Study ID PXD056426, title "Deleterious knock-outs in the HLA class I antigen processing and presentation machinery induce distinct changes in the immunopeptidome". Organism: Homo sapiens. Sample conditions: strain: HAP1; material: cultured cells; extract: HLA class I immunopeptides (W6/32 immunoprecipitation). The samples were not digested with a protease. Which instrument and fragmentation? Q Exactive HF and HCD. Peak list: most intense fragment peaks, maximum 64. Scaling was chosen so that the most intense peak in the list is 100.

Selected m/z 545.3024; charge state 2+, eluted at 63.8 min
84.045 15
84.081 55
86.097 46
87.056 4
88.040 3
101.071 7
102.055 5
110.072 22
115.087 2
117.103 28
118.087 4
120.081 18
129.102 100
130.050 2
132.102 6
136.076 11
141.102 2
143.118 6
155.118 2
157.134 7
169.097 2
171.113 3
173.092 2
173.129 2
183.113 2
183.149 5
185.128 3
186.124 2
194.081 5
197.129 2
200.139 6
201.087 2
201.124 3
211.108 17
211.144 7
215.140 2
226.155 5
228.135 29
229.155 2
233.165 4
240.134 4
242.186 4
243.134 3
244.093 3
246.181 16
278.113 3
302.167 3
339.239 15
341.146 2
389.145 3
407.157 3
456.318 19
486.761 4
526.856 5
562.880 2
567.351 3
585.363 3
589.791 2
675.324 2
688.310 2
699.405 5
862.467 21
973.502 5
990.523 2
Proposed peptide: VQYNEPLKV 0.99
Mods: none
Chemical formula: C50H80N12O15
Cleavages seen: 7 of 8
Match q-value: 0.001
Organism: Homo sapiens
Residues the ladder does not order: P6-L7
Fragment matches: 84.08 -> immonium K-NH3; 86.10 -> immonium L/I; 228.14 -> b2; 862.47 -> y7; 456.32 -> y4; 211.11 -> b2-NH3; 246.18 -> y2; 84.05 -> immonium E-H2O; 339.24 -> internal PLK; 136.08 -> immonium Y; 101.07 -> immonium Q; 200.14 -> a2; 102.06 -> immonium E; 699.41 -> y6; 973.50 -> y8-NH3; 486.76 -> b8 2+; 87.06 -> immonium N; 118.09 -> y1; 407.16 -> internal YNE; 389.15 -> internal YNE-H2O; 567.35 -> y5-H2O; 585.36 -> y5; 341.15 -> internal NEP; 990.52 -> y8; 229.16 -> y2-NH3